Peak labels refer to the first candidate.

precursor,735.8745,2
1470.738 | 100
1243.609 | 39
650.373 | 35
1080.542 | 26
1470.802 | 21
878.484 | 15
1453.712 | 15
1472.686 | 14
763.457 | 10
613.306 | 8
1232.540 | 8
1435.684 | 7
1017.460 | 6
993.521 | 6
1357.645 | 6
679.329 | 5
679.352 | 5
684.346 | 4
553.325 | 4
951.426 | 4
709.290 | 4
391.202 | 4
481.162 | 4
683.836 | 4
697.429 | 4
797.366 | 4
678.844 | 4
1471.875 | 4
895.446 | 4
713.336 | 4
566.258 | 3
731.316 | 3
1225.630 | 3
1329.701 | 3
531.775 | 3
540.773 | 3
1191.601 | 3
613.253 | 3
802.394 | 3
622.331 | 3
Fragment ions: 391.20 is b3, 531.78 is y9-H2O++, 540.77 is y9++, 553.33 is y4, 613.31 is y10-H2O++, 650.37 is y5, 678.84 is y11++, 763.46 is y6, 878.48 is y7, 993.52 is y8, 1080.54 is y9, 1243.61 is y10, 1470.74 is precursor
Potential peptides: {"NLYSDDIPH(+57.02)ALR": "moderate"}

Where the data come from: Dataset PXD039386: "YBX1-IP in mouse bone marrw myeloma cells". The material is from Mus musculus. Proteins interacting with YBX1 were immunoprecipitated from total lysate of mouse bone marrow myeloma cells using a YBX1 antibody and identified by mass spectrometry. Cell lysis, YBX1 immunoprecipitation, SDS-PAGE, in-gel reduction (DTT), alkylation (iodoacetamide) and trypsin digestion, peptide extraction with acetonitrile/formic acid; LC-MS/MS on Q Exactive HF. Sample conditions: material: bone marrow myeloma cells; treatment: immunoprecipitation with anti-YBX1 antibody; extract: YBX1 immunoprecipitate, in-gel trypsin digest. The protease used was trypsin. Fragment spectra were generated by CID and measured on Q Exactive HF.